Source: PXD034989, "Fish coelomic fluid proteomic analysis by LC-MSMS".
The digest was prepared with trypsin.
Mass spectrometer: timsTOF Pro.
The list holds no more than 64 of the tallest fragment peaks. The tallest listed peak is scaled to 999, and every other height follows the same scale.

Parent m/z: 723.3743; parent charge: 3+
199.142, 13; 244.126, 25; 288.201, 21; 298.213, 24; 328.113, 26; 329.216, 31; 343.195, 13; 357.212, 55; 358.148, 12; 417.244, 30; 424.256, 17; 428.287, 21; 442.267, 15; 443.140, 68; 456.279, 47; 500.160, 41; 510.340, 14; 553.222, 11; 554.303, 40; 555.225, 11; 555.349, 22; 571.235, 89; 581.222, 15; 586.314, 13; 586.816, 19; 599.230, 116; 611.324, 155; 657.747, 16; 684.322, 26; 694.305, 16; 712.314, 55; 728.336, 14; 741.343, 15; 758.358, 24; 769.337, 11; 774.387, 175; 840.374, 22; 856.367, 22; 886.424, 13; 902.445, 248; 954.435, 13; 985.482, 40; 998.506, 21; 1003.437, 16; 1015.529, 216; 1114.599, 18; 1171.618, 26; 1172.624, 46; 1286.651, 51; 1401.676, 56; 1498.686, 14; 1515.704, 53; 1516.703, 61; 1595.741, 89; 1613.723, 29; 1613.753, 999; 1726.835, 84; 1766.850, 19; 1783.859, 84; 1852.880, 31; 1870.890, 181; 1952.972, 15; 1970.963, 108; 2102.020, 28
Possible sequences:
* VVVSGLPDDDGVIQYGHELR, probability 0.99
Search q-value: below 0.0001
Precursor neutral mass: 2167.101 Da
Residues whose order the peaks leave open: L19-R20
Peak annotations: 1613.753: y14; 902.445: y7; 1015.529: y8; 1870.890: y17; 774.387: y6; 611.324: y5; 599.230: int(PDDDGV); 1595.741: y14-H2O; 1726.835: y15; 1783.859: y16; 443.140: int(PDDD); 1516.703: y13; 1401.676: y12; 357.212: int(VSGL); 1286.651: y11; 500.160: int(PDDDG); 554.303: y4; 985.482: y18++; 1852.880: y17-H2O; 417.244: y3; 1171.618: y10; 328.113: int(PDD); 244.126: int(VSG); 298.213: b3; 555.349: b6; 288.201: y2; 998.506: y8-NH3; 586.816: y10++ 13C; 1114.599: y9; 424.256: b5-H2O; 442.267: b5; 1498.686: y13-H2O; 586.314: y10++; 199.142: b2; 343.195: int(VVSG); 358.148: int(YGH)